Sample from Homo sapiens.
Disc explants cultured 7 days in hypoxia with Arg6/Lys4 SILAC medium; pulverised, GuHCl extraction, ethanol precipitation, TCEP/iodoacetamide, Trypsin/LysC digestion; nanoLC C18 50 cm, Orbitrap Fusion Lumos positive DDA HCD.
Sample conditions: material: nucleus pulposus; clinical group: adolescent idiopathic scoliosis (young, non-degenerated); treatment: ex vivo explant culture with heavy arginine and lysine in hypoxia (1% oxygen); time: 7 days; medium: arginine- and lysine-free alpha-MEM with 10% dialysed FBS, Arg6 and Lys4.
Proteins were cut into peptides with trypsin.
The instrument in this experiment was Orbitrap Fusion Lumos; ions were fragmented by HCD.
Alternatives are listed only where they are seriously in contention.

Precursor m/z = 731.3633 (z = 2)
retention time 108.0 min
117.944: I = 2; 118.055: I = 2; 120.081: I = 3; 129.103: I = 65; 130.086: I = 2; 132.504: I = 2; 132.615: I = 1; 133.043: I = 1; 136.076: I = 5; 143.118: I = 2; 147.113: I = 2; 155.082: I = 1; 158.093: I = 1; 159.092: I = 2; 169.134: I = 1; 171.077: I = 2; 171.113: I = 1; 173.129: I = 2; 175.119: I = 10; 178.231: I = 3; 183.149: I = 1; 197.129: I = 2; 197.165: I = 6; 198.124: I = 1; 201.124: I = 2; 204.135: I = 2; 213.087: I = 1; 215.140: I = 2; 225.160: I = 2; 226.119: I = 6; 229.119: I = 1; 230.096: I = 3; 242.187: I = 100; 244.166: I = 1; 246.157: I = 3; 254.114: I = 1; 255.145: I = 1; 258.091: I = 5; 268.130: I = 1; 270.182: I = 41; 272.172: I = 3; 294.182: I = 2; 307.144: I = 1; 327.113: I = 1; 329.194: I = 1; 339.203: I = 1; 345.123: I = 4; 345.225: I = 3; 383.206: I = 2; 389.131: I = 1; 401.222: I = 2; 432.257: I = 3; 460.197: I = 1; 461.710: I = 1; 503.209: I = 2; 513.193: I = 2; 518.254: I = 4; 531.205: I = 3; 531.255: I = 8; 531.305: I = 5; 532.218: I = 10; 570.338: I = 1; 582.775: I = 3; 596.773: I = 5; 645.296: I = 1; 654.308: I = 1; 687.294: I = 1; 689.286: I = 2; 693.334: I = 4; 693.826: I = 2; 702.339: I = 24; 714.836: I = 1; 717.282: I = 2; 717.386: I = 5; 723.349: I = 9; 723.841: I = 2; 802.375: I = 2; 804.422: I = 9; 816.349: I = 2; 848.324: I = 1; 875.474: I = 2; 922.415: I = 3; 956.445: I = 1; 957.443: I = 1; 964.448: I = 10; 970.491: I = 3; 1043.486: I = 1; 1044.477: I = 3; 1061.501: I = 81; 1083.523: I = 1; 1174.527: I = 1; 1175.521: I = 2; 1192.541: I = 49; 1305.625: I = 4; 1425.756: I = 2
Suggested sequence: (+57.02)-VIMPC(+57.02)SWWVAR
Posterior probability: 0.60
Runners-up: none of these 0.40
Neutral mass: 1460.712 Da
Peak identities: 175.119 y(1) +R, 246.157 y(2) +A, 345.225 y(3) +V, 531.305 y(4) +W, 717.386 y(5) +W, 804.422 y(6) +S, 964.448 y(7) +C(+57.02), 1061.501 y(8) +P, 531.255 y(8)^2, 1192.541 y(9) +M, 596.773 y(9)^2, 1305.625 y(10) +I, 270.182 b(2) +(+57.02)-VI, 401.222 b(3) +M, 158.093 y(1)-NH3, 1043.486 y(8)-H2O, 1044.477 y(8)-NH3, 1174.527 y(9)-H2O, 1175.521 y(9)-NH3, 129.103 a(1), 242.187 a(2), 143.118 internal VA-CO, 171.113 internal VA, 230.096 internal PC(+57.02)-CO, 258.091 internal PC(+57.02), 327.113 internal PC(+57.02)S-H2O, 345.123 internal PC(+57.02)S, 389.131 internal MPC(+57.02), 460.197 internal SWW, 531.205 internal PC(+57.02)SW, 717.282 internal PC(+57.02)SWW, 816.349 internal PC(+57.02)SWWV, 133.043 immonium C(cam), 159.092 immonium W